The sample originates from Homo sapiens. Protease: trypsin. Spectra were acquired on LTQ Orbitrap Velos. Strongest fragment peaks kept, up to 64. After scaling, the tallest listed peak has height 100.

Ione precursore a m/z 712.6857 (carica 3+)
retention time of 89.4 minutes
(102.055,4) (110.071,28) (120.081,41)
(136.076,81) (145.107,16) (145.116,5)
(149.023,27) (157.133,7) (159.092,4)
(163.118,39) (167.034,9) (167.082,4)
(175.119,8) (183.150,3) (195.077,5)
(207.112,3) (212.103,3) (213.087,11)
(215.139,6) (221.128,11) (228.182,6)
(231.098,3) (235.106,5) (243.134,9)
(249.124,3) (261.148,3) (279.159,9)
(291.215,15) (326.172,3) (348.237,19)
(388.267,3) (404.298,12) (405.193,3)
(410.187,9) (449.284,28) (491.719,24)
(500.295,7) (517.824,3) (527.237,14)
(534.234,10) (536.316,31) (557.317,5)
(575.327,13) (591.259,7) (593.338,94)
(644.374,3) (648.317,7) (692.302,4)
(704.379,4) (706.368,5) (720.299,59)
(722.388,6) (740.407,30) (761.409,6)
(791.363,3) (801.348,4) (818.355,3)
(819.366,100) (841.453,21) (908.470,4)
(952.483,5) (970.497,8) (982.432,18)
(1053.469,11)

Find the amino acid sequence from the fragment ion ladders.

Charge 3+ and m/z 712.6857 put the neutral mass of the precursor at 2135.035 Da.

y ions read from the C-terminal end; the starting point is water plus a proton (19.018):
y1 291.215: +272.197 = K(+144.10)
y2 348.237: +57.022 = G
y3 449.284: +101.047 = T
y4 536.316: +87.032 = S
y5 593.338: +57.022 = G
y6 740.407: +147.069 = F
y7 841.453: +101.046 = T
y8 970.497: +129.044 = E
Gap from the last y ion to MH+: 1165.55 = unidentified residues

The b series is read from the N-terminus and starts from a proton (1.007):
b2 405.193: +404.186 = perhaps E + M, after taking off the terminal +144.10 (order unknown)
b3 534.234: +129.041 = E
b4 591.259: +57.025 = G
b5 720.299: +129.040 = E
b6 819.366: +99.067 = V
b7 982.432: +163.066 = Y
b8 1053.469: +71.037 = A

Joining the ladders at b 1053.469 and y 970.497: 113.08 = L/I

The steps fix <404.186>EGEVYALETFGSTGK(itraq4), where a mass stands for residues that they leave open. I and L are not distinguished.

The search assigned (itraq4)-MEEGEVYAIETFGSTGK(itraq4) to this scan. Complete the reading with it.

404.186 = (itraq4)-ME (calculated 404.185)
The whole peptide comes to 2135.034 Da, against 2135.035 measured.

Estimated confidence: 0.99
Peak labels:
mz,ion
819.366,b6
593.338,y5
136.076,imm(Y)
720.299,b5
120.081,imm(F)
536.316,y4
740.407,y6
449.284,y3
841.453,y7
348.237,y2
982.432,b7
291.215,y1
575.327,y5-H2O
221.128,internal TF-CO
1053.469,b8
213.087,internal ET-H2O
534.234,b3
243.134,internal IE
970.497,y8
591.259,b4
215.139,internal IE-CO
235.106,internal YA
952.483,y8-H2O
692.302,a5
102.055,imm(E)
249.124,internal TF
231.098,internal ET
207.112,internal YA-CO
405.193,b2